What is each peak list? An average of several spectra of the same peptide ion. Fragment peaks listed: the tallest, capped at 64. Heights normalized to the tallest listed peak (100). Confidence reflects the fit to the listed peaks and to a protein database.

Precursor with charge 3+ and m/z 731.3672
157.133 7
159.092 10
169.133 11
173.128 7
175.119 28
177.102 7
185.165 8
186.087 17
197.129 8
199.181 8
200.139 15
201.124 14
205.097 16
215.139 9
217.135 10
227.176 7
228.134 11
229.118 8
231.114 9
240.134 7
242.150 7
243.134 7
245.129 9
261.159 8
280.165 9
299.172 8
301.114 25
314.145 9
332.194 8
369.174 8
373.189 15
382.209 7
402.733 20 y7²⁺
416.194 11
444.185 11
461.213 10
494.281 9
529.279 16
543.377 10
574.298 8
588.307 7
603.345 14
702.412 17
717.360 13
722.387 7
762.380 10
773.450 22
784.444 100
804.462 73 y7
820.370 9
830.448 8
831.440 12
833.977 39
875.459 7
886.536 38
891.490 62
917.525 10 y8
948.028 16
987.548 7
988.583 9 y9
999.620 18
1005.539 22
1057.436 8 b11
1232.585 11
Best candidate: SNDGETPEGIGFAIPFQLATK, about even

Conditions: The analysed material came from Escherichia coli. Fragmentation mode: HCD.